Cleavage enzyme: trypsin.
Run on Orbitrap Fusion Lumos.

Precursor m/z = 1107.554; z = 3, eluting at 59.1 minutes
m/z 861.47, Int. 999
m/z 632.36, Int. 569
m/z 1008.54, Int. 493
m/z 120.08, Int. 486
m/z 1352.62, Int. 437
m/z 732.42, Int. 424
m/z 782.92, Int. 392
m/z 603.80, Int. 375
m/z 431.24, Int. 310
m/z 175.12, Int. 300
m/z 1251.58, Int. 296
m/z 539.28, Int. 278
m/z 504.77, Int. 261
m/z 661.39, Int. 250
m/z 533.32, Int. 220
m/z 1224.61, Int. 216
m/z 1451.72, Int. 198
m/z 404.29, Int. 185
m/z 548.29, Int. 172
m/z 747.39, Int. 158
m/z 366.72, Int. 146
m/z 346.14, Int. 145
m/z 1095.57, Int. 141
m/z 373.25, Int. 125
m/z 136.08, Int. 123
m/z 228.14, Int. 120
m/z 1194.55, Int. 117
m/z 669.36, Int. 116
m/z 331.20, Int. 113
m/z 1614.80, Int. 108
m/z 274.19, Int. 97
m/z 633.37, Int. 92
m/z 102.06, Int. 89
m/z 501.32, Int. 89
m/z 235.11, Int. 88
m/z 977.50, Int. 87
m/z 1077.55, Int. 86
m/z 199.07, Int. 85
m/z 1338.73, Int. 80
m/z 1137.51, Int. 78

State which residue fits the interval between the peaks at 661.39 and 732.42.
Observed difference: 71.03. Matching residue: alanine (A). Residue mass: 71.04.

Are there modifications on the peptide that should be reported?
Reportable modification: yes; a TMTpro tag on the N-terminus and carbamidomethylation on C19.

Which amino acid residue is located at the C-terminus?
It is arginine (R).

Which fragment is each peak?
102.06 (immonium E) | 120.08 (immonium F) | 136.08 (immonium Y) | 175.12 (y1) | 228.14 (int(LN)) | 235.11 (int(FS)) | 274.19 (y2) | 346.14 (int(MVD)) | 373.25 (y3) | 404.29 (b1) | 501.32 (y4) | 533.32 (b2) | 632.36 (y5) | 661.39 (b3) | 732.42 (b4) | 747.39 (y6) | 861.47 (b5) | 977.50 (y8) | 1008.54 (b6) | 1077.55 (b7-H2O) | 1095.57 (b7) | 1194.55 (y10) | 1224.61 (b8) | 1251.58 (y11) | 1352.62 (y12)

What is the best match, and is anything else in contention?
(tmtpro)-VEQAEFSELNLAAYVTGGC(cam)MVDMQVVR
Confidence: 99%
Not ruled out: nothing close

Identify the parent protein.
Synapsin-3 (Syn3, Q8JZP2), residues 121 to 147.

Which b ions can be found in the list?
b1, b2, b3, b4, b5, b6, b7 and b8.

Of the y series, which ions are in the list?
y1, y2, y3, y4, y5, y6, y8, y10, y11 and y12.

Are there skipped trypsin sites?
No missed sites.